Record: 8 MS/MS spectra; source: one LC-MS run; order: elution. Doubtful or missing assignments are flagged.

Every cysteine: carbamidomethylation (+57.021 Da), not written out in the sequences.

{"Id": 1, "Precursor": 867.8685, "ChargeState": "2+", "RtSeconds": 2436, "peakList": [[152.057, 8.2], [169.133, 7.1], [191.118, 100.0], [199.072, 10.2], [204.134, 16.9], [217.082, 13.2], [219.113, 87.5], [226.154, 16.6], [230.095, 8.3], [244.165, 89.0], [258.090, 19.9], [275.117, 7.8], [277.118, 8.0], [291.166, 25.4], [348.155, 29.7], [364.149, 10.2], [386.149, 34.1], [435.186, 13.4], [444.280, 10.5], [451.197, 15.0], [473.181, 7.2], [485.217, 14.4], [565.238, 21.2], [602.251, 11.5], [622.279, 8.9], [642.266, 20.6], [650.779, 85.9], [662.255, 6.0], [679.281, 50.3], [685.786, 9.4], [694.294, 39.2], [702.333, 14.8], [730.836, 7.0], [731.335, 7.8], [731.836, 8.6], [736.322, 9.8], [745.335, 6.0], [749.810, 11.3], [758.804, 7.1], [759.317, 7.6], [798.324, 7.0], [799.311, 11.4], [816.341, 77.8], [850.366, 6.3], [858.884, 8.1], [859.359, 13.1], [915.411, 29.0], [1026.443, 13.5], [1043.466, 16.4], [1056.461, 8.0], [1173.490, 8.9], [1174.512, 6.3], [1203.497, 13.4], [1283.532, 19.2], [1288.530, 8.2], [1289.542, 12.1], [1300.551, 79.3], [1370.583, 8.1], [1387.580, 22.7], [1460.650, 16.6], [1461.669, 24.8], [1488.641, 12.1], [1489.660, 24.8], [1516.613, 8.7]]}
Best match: AFESPCQVHNNCSGK
Reliability: 0.99
Modifications: only the fixed ones; Organism: Ruegeria pomeroyi
Assignments:
  191.118 a2
  199.072 internal-ES-H2O
  204.134 y2
  217.082 internal-ES
  219.113 b2
  230.095 internal-PC-CO
  258.090 internal-PC
  277.118 internal-FE
  291.166 y3
  348.155 b3
  364.149 internal-FES
  386.149 internal-PCQ
  435.186 b4
  451.197 y4
  473.181 internal-SPCQ
  485.217 internal-PCQV
  565.238 y5
  602.251 y10^2+
  622.279 internal-PCQVH
  642.266 y11-NH3^2+
  650.779 y11^2+
  662.255 y6-NH3
  679.281 y6
  685.786 y12-NH3^2+
  694.294 y12^2+
  736.322 internal-PCQVHN
  749.810 y13-H2O^2+
  798.324 y7-H2O
  799.311 y7-NH3
  816.341 y7
  859.359 precursor-NH3^2+
  915.411 y8
  1026.443 y9-NH3
  1043.466 y9
  1056.461 b9
  1203.497 y10
  1283.532 y11-NH3
  1300.551 y11
  1387.580 y12
  1516.613 y13

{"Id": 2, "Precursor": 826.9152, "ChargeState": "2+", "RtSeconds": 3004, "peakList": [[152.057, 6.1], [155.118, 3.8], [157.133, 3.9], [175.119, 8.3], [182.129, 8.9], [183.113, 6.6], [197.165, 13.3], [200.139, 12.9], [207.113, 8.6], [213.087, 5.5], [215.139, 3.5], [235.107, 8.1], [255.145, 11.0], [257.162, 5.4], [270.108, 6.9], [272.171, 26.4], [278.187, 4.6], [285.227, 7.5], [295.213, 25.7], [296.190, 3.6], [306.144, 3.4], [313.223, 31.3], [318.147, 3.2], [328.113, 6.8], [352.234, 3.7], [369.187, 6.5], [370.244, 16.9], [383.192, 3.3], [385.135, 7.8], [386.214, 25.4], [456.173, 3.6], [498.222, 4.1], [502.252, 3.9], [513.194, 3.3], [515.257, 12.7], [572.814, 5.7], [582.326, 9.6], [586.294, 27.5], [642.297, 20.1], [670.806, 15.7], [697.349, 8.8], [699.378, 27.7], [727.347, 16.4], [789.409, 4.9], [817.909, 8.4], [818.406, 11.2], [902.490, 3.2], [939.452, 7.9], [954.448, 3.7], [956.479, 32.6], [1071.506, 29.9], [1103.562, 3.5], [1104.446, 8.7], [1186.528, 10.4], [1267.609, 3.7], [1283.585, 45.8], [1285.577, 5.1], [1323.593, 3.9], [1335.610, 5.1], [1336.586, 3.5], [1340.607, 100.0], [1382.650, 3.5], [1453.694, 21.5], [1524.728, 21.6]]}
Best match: KAIGPDDQELAENPR
Reliability: 0.99
Modifications: none; Organism: Ruegeria pomeroyi
Assignments:
  175.119 y1
  182.129 b2-H2O
  183.113 b2-NH3
  200.139 b2
  213.087 internal-PD
  255.145 y2-NH3
  270.108 internal-GPD
  272.171 y2
  285.227 a3
  295.213 b3-H2O
  313.223 b3
  328.113 internal-PDD
  352.234 b4-H2O
  369.187 y3-NH3
  370.244 b4
  383.192 internal-IGPD
  385.135 internal-GPDD
  386.214 y3
  456.173 internal-PDDQ
  515.257 y4
  582.326 b6
  586.294 y5
  642.297 y11^2+
  670.806 y12^2+
  697.349 b7
  699.378 y6
  727.347 y13^2+
  817.909 precursor-H2O^2+
  818.406 precursor-NH3^2+
  939.452 y8-NH3
  954.448 b9
  956.479 y8
  1071.506 y9
  1186.528 y10
  1267.609 b12
  1283.585 y11
  1340.607 y12
  1453.694 y13
  1524.728 y14

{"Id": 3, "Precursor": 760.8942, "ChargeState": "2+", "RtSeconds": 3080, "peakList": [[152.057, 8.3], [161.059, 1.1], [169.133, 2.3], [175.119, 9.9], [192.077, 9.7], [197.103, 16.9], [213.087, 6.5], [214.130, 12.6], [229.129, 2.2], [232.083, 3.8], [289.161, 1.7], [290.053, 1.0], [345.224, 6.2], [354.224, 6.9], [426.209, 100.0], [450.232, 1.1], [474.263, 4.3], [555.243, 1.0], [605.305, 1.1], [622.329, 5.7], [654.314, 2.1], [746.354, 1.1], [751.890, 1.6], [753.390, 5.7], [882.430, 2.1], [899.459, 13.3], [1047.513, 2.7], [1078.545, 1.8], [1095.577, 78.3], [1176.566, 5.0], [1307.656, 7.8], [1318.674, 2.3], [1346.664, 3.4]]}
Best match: GRPDPVPAGAEEVAR
Reliability: 0.90
Modifications: none; Organism: Ruegeria pomeroyi
Assignments:
  175.119 y1
  197.103 b2-NH3
  213.087 internal-PD
  214.130 b2
  229.129 y2-NH3
  345.224 y3
  426.209 b4
  450.232 y9^2+
  474.263 y4
  555.243 internal-PAGAEE
  605.305 b6-NH3
  622.329 b6
  751.890 precursor-H2O^2+
  882.430 y9-NH3
  899.459 y9
  1047.513 b11
  1078.545 y11-NH3
  1095.577 y11
  1176.566 b12
  1307.656 y13
  1318.674 a14
  1346.664 b14

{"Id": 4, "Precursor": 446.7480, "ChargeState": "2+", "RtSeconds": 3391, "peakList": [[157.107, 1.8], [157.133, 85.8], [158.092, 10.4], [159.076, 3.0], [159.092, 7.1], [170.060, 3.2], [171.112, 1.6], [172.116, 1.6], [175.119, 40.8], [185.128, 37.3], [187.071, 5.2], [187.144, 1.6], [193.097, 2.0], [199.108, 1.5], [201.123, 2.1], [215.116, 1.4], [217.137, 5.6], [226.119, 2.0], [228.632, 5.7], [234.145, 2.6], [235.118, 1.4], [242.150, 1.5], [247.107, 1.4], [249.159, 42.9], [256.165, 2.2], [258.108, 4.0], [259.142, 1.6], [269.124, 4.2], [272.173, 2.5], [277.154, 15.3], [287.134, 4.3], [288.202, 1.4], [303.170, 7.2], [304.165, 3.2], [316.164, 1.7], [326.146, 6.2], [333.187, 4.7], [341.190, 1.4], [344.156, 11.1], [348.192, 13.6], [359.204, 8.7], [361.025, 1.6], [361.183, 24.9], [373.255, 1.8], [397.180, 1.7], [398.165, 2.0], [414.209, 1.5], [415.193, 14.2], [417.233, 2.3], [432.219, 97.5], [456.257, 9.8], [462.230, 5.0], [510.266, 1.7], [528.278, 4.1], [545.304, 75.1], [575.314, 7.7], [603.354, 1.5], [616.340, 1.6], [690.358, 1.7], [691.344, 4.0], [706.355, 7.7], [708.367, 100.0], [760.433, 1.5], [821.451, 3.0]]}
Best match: ALYLAGER
Reliability: 0.99
Modifications: none; Organism: Ruegeria pomeroyi
Assignments:
  157.107 y1-H2O
  157.133 a2
  158.092 y1-NH3
  159.076 internal-GE-CO
  175.119 y1
  185.128 b2
  187.071 internal-GE
  242.150 internal-LAG
  249.159 internal-LY-CO
  258.108 internal-AGE
  277.154 internal-LY
  287.134 y2-NH3
  304.165 y2
  344.156 y3-NH3
  348.192 b3
  361.183 y3
  414.209 y4-H2O
  415.193 y4-NH3
  432.219 y4
  528.278 y5-NH3
  545.304 y5
  690.358 y6-H2O
  691.344 y6-NH3
  708.367 y6
  821.451 y7
Probable co-eluting peptide: ALMLEGTR (2+, m/z 445.74): y3 333.187, y4 462.230, y5 575.314, y6 706.355

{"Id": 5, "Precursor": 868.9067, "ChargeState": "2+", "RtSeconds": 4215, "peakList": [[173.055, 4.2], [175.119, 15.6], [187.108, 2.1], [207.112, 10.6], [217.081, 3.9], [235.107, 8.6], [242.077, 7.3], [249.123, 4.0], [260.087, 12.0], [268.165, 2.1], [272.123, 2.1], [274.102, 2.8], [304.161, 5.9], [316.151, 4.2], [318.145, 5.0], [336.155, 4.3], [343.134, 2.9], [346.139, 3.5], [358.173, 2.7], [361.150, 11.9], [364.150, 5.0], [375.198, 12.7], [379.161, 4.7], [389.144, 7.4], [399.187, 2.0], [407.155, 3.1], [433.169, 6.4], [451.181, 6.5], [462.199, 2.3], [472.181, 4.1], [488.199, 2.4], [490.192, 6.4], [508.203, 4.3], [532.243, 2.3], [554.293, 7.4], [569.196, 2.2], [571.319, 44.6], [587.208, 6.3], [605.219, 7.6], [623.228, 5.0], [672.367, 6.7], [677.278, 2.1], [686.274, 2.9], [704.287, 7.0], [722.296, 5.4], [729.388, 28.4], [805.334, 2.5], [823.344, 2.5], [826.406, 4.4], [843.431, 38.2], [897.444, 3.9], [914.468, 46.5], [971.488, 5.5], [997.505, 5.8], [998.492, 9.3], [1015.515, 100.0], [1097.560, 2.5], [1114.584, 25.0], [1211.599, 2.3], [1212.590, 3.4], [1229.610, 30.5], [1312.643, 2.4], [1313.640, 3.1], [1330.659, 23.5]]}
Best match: GDSFTDVTANGTPVAER
Reliability: 0.99
Modifications: none; Organism: Ruegeria pomeroyi
Assignments:
  173.055 b2
  175.119 y1
  207.112 internal-SF-CO
  217.081 internal-TD
  235.107 internal-SF
  242.077 b3-H2O
  249.123 internal-FT
  260.087 b3
  268.165 internal-PVA
  304.161 y2
  316.151 internal-TDV
  318.145 internal-SFT-H2O
  336.155 internal-SFT
  346.139 internal-FTD-H2O
  358.173 y3-NH3
  364.150 internal-FTD
  375.198 y3
  379.161 a4
  389.144 b4-H2O
  407.155 b4
  451.181 internal-DSFT
  490.192 b5-H2O
  508.203 b5
  554.293 y5-NH3
  571.319 y5
  605.219 b6-H2O
  623.228 b6
  672.367 y6
  704.287 b7-H2O
  722.296 b7
  729.388 y7
  805.334 b8-H2O
  823.344 b8
  826.406 y8-NH3
  843.431 y8
  897.444 y9-NH3
  914.468 y9
  997.505 y10-H2O
  998.492 y10-NH3
  1015.515 y10
  1097.560 y11-NH3
  1114.584 y11
  1211.599 y12-H2O
  1212.590 y12-NH3
  1229.610 y12
  1312.643 y13-H2O
  1313.640 y13-NH3
  1330.659 y13

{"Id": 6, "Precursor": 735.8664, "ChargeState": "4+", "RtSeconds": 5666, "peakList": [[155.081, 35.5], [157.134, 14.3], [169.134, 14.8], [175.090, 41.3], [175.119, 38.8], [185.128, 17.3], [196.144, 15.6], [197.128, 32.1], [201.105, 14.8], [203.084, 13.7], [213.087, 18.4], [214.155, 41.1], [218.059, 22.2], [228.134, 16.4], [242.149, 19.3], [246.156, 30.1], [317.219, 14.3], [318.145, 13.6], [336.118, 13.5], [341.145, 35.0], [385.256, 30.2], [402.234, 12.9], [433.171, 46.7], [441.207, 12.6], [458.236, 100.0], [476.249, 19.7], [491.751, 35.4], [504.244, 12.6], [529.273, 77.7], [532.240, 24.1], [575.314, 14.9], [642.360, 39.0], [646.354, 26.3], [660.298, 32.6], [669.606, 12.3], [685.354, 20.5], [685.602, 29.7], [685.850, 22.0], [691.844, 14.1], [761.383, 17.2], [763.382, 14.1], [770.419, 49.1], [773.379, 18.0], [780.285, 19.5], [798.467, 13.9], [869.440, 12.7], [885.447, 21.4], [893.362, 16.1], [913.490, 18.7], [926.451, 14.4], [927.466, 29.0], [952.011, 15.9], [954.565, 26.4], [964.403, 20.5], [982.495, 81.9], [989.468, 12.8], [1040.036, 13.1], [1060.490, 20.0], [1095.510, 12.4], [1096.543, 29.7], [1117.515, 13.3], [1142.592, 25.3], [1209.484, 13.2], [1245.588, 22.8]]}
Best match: AMPGYDVQILDEGGHQM[Oxidation]KPGELGAIAVK
Reliability: 0.60
Assignments:
  175.090 a2
  203.084 b2
  317.219 y3
  685.354 y26^4+
  685.602 y26^4+ 13C
  685.850 y26^4+ 13C2
  869.440 y17^2+
  954.565 y10
  1040.036 y20^2+

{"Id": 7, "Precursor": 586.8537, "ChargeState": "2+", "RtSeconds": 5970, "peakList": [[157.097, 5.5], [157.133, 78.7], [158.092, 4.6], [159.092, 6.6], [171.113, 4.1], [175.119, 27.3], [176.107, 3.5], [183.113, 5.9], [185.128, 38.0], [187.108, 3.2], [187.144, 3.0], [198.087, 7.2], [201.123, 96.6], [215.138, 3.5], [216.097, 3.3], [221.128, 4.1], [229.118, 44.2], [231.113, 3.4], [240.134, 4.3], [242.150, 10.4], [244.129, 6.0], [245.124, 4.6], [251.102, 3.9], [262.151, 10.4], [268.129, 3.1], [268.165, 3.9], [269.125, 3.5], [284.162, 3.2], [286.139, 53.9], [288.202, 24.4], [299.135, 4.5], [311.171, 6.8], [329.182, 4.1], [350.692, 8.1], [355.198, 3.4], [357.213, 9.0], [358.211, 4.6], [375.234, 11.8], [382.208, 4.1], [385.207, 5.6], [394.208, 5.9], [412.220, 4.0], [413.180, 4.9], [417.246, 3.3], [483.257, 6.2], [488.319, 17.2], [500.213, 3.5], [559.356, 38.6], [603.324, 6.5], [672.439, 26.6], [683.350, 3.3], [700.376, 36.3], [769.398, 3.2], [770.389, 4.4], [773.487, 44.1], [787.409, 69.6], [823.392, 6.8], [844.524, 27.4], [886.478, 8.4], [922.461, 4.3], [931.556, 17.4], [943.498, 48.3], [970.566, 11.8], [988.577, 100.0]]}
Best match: ALGSATLALLSR
Reliability: 0.99
Modifications: none; Organism: Ruegeria pomeroyi
Assignments:
  157.133 a2
  158.092 y1-NH3
  171.113 internal-LG
  175.119 y1
  183.113 internal-LS-H2O
  185.128 b2
  187.144 internal-TL-CO
  198.087 internal-GSA-H2O
  201.123 internal-LS
  215.138 internal-TL
  216.097 internal-GSA
  242.150 b3
  245.124 y2-NH3
  262.151 y2
  311.171 b4-H2O
  329.182 b4
  357.213 internal-ATLA
  358.211 y3-NH3
  375.234 y3
  382.208 b5-H2O
  483.257 b6-H2O
  488.319 y4
  559.356 y5
  672.439 y6
  773.487 y7
  844.524 y8
  931.556 y9
  970.566 y10-H2O
  988.577 y10
Probable co-eluting peptide: DLGVSPWEIR (2+, m/z 586.31): b2 229.118, b3 286.139, y2 288.202, b4 385.207, y3 417.246, y4 603.324, y5 700.376, y6 787.409, y7 886.478, y8 943.498

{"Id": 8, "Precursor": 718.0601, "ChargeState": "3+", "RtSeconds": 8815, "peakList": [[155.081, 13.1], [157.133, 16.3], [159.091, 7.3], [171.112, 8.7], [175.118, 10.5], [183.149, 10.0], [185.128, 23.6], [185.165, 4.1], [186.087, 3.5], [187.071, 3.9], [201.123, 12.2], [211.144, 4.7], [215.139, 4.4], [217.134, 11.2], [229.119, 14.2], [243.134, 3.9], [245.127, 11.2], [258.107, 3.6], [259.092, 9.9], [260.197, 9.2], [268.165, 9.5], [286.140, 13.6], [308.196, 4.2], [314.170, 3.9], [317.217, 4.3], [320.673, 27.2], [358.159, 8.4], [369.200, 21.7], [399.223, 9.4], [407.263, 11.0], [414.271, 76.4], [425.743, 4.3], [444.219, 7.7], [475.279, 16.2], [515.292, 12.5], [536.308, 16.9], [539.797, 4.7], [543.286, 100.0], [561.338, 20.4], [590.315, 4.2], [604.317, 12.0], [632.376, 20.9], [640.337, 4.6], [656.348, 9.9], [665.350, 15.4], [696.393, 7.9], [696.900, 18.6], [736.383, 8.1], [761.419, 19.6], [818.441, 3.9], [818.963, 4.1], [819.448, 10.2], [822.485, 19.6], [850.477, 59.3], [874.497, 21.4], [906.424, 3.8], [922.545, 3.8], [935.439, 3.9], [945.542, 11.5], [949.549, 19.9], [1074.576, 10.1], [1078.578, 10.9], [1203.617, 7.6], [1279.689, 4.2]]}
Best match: RSEAVPPIVEEALEAFPGLK
Reliability: 0.99
Modifications: none; Organism: Ruegeria pomeroyi
Assignments:
  155.081 internal-PG
  157.133 internal-AL-CO
  171.112 internal-AV
  183.149 internal-PI-CO
  185.128 internal-AL
  201.123 internal-VE-CO
  211.144 internal-PI
  215.139 internal-LE-CO
  217.134 internal-FP-CO
  229.119 internal-VE
  243.134 internal-LE
  245.127 internal-FP
  259.092 internal-EE
  260.197 y2
  268.165 internal-AVP
  308.196 internal-PPI
  314.170 internal-EAL
  317.217 y3
  320.673 b6^2+
  358.159 internal-VEE
  369.200 b7^2+
  407.263 internal-VPPI
  414.271 y4
  425.743 b8^2+
  444.219 b4
  475.279 b9^2+
  515.292 a5
  536.308 internal-PPIVE
  539.797 b10^2+
  543.286 b5
  561.338 y5
  604.317 b11^2+
  632.376 y6
  640.337 b6
  665.350 internal-PPIVEE
  761.419 y7
  822.485 a8
  850.477 b8
  874.497 y8
  945.542 y9
  949.549 b9
  1074.576 y10
  1078.578 b10
  1203.617 y11

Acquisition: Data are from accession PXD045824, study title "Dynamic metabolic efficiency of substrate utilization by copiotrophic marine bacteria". The study's record names Alteromonas macleodii and Ruegeria pomeroyi DSS-3. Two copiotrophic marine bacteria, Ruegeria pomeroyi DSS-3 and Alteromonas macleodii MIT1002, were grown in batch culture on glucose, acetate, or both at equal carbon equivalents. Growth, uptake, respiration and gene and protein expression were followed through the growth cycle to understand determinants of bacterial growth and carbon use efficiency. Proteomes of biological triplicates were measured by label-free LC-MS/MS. Conditions of this sample: strain: DSS-3; material: cells; medium: glucose + acetate. Proteins were proteolysed with trypsin. Acquisition instrument: Orbitrap Fusion.